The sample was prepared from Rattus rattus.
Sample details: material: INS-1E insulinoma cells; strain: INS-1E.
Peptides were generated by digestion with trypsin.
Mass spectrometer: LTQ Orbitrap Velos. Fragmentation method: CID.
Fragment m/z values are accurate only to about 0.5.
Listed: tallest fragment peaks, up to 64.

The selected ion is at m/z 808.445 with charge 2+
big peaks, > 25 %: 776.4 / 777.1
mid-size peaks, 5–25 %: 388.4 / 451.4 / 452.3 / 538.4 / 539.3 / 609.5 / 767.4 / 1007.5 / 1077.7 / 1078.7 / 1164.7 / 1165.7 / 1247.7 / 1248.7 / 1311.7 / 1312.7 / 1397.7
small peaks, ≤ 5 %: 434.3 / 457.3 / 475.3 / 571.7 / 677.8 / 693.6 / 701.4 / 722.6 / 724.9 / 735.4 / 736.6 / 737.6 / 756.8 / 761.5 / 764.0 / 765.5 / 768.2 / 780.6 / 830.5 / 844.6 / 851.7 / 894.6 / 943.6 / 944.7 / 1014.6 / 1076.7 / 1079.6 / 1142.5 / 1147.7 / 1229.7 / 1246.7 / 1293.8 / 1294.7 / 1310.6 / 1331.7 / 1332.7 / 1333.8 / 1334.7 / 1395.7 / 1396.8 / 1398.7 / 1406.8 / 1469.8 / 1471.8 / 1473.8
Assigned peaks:
  451.4 y1
  452.3 b1
  538.4 y2
  609.5 y3
  722.6 y4
  765.5 b4
  851.7 y5
  894.6 b5
  1007.5 b6
  1077.7 y7
  1078.7 b7
  1079.6 b7 13C
  1164.7 y8
Potential peptides:
#1 (itraq8)-M(ox)SPEELASK(itraq8) (0.99)
Mods: an iTRAQ 8-plex tag on the N-terminus, oxidation on M1 and an iTRAQ 8-plex tag on K9
Elemental formula: C55[13C]14H118N16[15N]2O23S
Bonds covered: 7 of 8
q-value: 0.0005
Neutral mass: 1614.875 Da